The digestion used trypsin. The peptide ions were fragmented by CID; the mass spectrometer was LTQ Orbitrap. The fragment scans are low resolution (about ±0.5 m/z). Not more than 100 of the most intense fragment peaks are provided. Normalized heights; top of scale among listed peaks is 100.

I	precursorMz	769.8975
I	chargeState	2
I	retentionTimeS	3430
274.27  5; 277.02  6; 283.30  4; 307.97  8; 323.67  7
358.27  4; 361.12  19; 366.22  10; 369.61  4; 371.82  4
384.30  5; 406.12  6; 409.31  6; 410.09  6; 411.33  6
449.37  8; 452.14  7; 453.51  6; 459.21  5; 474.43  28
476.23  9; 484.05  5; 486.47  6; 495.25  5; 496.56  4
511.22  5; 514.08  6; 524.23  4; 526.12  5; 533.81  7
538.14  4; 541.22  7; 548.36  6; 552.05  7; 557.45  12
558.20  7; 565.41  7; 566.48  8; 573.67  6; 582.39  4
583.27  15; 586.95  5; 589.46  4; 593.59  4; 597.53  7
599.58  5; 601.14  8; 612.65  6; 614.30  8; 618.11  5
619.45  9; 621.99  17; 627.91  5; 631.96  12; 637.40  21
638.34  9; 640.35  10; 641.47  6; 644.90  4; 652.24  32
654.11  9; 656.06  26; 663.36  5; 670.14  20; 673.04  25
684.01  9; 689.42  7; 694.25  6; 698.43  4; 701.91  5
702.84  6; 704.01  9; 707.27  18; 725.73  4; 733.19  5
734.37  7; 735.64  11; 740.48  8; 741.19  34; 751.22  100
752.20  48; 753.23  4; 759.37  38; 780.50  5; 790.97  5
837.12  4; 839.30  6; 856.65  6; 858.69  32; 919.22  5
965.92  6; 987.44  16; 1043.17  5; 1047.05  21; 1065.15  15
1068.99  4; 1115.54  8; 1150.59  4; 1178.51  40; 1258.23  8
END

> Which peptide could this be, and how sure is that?
EFFQEVGEVISVR
Conf.: 99%

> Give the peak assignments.
y_2 = 274.27, b_2 = 277.02, y_3 = 361.12, b_3-18 = 406.12, y_4 = 474.43, a_4 = 524.23, b_4 = 552.05, y_11^2+ = 631.96, b_5-18 = 663.36, y_7 = 759.37, y_8 = 858.69, y_9 = 987.44, y_10 = 1115.54, b_10 = 1178.51

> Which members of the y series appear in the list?
y2, y3, y4, y7, y8, y9, y10 and y11.

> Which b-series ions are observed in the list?
b2, b4 and b10.

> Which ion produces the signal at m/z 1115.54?
m/z 1115.54 is due to y_10, that is, the last 10 residues (QEVGEVISVR), charge 1+.

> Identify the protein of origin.
Nucleolin 1 (Os08g0192900, Q6Z1C0), residues 329 to 341.